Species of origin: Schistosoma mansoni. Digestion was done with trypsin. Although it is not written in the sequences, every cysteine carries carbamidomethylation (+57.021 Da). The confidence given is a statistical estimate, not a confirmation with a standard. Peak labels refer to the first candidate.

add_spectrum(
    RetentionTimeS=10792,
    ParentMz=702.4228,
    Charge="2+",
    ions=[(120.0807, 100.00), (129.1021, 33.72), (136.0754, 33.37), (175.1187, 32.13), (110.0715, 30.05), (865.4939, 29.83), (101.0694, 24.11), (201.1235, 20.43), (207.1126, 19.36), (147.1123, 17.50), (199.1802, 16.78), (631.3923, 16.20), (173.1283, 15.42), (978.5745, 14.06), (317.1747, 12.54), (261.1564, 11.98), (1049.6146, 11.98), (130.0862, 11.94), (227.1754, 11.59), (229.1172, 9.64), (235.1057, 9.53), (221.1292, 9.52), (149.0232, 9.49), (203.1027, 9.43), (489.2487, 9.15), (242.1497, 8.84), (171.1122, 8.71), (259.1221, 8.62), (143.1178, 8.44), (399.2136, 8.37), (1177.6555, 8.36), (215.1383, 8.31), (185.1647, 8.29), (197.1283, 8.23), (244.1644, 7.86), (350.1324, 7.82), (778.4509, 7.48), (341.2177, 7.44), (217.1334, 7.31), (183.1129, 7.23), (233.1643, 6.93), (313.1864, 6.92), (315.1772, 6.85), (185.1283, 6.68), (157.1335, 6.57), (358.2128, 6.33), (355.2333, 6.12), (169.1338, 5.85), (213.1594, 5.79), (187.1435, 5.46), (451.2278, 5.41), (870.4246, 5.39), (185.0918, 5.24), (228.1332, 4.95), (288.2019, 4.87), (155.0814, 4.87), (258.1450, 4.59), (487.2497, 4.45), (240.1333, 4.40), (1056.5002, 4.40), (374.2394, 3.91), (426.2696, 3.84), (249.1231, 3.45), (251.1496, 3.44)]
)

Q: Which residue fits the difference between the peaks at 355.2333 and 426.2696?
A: That is a gap of 71.0363, so it matches alanine (A) (residue mass 71.0371).

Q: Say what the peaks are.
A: 175.1187 [y1 +R], 631.3923 [y5], 778.4509 [y6 +F], 865.4939 [y7 +S], 978.5745 [y8 +I], 1049.6146 [y9 +A], 227.1754 [b2 +IL], 355.2333 [b3 +Q], 426.2696 [b4 +A], 199.1802 [a2], 313.1864 [int(LQA)], 358.2128 [int(PFL)], 101.0694 [Imm-Q], 120.0807 [Imm-F]

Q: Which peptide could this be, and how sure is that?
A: ILQAISFPFLVR [confident, 99%]

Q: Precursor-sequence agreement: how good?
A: From the calculated m/z, 702.4241, an error of -1.9 ppm follows.